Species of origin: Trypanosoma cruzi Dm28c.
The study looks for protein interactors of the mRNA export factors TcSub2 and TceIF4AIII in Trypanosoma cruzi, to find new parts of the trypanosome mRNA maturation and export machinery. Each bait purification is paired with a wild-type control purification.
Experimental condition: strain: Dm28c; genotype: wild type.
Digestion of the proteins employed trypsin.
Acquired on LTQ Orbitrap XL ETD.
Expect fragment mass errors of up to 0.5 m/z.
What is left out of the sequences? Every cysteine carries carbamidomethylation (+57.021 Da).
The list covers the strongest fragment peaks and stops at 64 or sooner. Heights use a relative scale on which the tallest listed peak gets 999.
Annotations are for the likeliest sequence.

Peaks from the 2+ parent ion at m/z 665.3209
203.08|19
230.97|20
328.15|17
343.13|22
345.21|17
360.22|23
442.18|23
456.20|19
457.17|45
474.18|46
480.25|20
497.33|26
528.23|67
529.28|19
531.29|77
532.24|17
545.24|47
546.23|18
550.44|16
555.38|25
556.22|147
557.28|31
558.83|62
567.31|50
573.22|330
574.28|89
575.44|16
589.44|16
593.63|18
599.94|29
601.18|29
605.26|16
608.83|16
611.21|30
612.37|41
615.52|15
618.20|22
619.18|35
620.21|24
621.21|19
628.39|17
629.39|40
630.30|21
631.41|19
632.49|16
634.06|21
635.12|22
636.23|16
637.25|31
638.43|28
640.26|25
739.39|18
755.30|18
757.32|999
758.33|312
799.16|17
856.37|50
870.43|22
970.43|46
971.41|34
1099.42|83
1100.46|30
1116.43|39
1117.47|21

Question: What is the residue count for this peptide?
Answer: 12 residues.

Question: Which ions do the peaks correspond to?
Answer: 343.13 [b3-17], 360.22 [b3], 457.17 [b4-17], 474.18 [b4], 531.29 [y5], 532.24 [y5 13C], 545.24 [a5], 556.22 [b5-17], 557.28 [b5-17 13C], 573.22 [b5], 574.28 [b5 13C], 599.94 [y11^2], 757.32 [y7], 758.33 [y7 13C], 856.37 [y8], 970.43 [y9], 971.41 [y9 13C], 1099.42 [y10], 1100.46 [y10 13C]

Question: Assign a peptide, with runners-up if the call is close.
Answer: MVENVPEPTADK - high

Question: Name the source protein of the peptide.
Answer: Heat shock protein (TCDM_01572, V5DQB4), residues 740 to 751.